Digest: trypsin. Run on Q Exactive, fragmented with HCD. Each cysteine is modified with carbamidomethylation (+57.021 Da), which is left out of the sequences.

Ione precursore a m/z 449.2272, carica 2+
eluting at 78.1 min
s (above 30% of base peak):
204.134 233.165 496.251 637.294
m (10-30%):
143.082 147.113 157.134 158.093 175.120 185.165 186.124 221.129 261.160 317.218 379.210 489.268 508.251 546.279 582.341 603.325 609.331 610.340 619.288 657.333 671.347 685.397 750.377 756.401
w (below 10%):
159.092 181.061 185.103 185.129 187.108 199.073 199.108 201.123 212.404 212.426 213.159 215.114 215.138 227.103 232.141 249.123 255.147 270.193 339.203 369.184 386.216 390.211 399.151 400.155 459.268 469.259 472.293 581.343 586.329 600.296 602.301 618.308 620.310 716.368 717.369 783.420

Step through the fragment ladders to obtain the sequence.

The precursor ion at m/z 449.2272 carries charge 2+, so its neutral mass is 896.440 Da.

y series read C-terminus first; origin at water plus a proton (19.018):
y1 175.120: +156.102 = R
y2 232.141: +57.021 = G
y3 379.210: +147.069 = F
y4 508.251: +129.041 = E
y5 637.294: +129.043 = E
y6 750.377: +113.083 = L/I
Final y -> MH+: 147.07 = F

Matched peptide: FLEEFGR. Calculated mass: 896.439 Da. The mass differences alone cannot distinguish L from I.

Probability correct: 99%
Fragment assignments: 175.120 [y1] | 232.141 [y2] | 379.210 [y3] | 508.251 [y4] | 637.294 [y5] | 750.377 [y6] | 261.160 [b2] | 158.093 [y1-NH3] | 215.114 [y2-NH3] | 619.288 [y5-H2O] | 233.165 [a2]